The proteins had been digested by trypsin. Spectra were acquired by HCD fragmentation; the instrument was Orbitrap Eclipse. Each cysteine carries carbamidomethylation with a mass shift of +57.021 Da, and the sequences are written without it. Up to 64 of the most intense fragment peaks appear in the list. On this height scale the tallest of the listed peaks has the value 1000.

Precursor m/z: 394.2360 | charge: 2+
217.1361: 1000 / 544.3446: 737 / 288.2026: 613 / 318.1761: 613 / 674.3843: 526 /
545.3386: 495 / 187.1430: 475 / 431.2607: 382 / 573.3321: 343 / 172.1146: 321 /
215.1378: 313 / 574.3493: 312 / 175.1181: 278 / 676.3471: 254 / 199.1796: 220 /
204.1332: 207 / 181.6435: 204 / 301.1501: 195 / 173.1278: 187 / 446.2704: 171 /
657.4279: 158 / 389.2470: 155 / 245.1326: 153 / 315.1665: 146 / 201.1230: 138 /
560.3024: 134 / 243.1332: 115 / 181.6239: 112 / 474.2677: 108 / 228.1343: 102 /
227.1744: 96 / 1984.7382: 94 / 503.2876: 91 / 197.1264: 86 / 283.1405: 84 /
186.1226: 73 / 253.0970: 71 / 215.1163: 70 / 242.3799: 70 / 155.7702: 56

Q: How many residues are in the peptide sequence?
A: Peptide length = 7 residues.

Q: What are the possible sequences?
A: ITVADIR
P(correct): 98%
Lower-ranked matches: none

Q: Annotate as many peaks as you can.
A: {"175.12": "y1", "187.14": "a2", "197.13": "b2-H2O", "215.14": "b2", "288.20": "y2", "474.27": "y4", "573.33": "y5", "674.38": "y6"}

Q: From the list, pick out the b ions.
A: b2.

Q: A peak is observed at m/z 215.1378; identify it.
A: The peak at m/z 215.1378 is b2: the first 2 residues (IT), charge 1+.

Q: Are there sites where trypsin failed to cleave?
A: No, none.